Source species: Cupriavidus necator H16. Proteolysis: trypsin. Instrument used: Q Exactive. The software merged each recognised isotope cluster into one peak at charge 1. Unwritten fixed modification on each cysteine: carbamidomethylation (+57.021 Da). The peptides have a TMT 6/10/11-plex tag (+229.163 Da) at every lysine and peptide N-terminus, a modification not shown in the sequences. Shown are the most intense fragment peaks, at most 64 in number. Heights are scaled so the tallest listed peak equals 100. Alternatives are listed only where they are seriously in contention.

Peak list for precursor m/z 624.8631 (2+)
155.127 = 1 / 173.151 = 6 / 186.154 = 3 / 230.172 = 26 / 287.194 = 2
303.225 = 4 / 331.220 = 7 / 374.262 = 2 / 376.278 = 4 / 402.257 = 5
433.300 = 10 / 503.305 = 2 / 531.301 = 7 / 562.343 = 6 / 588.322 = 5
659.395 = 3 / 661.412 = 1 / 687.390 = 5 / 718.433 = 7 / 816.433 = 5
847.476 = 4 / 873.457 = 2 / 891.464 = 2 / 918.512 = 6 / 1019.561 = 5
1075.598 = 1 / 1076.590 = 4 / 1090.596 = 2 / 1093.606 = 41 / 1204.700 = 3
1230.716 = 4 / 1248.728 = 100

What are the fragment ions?
y1+ (376.278); y2+ (433.300); y3+ (562.343); y4+ (661.412); y5+ (718.433); y6+ (847.476); y7+ (918.512); b1+ (331.220); b2+ (402.257); b3+ (531.301); b4+ (588.322); b5+ (687.390); b6+ (816.433); b7+ (873.457); a1+ (303.225); a2+ (374.262); a3+ (503.305); a5+ (659.395); p+ (1248.728); cleaved tag (230.172)

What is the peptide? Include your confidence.
TAEGVEGK (99%)

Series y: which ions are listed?
y1, y2, y3, y4, y5, y6 and y7.

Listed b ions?
b1, b2, b3, b4, b5, b6 and b7.

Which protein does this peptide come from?
Elongation factor G (fusA, Q0K611), residues 497 to 504.